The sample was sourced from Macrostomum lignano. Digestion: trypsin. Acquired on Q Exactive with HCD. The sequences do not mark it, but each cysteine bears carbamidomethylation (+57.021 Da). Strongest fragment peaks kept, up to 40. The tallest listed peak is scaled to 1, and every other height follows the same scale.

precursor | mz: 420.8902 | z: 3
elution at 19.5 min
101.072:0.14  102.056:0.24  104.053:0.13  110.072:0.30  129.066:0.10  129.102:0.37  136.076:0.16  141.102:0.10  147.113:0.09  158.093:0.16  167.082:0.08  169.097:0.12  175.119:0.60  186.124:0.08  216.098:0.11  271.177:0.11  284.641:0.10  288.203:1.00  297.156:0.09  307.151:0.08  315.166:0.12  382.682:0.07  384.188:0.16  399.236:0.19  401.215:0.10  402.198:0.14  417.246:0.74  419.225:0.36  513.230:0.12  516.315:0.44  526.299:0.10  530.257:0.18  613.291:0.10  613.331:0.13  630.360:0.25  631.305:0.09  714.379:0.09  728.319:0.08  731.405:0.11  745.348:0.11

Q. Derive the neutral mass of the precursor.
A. The m/z less the proton mass (1.00728), all multiplied by 3, is 1259.649 Da.

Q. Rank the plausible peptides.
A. KGESQTNVEIR
Posterior probability: 99%

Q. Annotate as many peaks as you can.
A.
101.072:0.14[Q immonium]  102.056:0.24[E immonium]  104.053:0.13[?]  110.072:0.30[?]  129.066:0.10[?]  129.102:0.37[?]  136.076:0.16[?]  141.102:0.10[?]  147.113:0.09[?]  158.093:0.16[y1-17]  167.082:0.08[?]  169.097:0.12[b2-17]  175.119:0.60[y1]  186.124:0.08[b2]  216.098:0.11[int SQ]  271.177:0.11[y2-17]  284.641:0.10[?]  288.203:1.00[y2]  297.156:0.09[b3-18]  307.151:0.08[b6-18^2]  315.166:0.12[b3]  382.682:0.07[?]  384.188:0.16[b4-18]  399.236:0.19[y3-18]  401.215:0.10[?]  402.198:0.14[b4]  417.246:0.74[y3]  419.225:0.36[?]  513.230:0.12[b5-17]  516.315:0.44[y4]  526.299:0.10[?]  530.257:0.18[b5]  613.291:0.10[b6-18]  613.331:0.13[y5-17]  630.360:0.25[y5]  631.305:0.09[b6]  714.379:0.09[y6-17]  728.319:0.08[b7-17]  731.405:0.11[y6]  745.348:0.11[b7]

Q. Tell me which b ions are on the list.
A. b2, b3, b4, b5, b6 and b7.

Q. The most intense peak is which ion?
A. The signal at m/z 288.203 corresponds to y2, namely the last 2 residues (IR), charge 1+.

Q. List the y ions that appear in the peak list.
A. y1, y2, y3, y4, y5 and y6.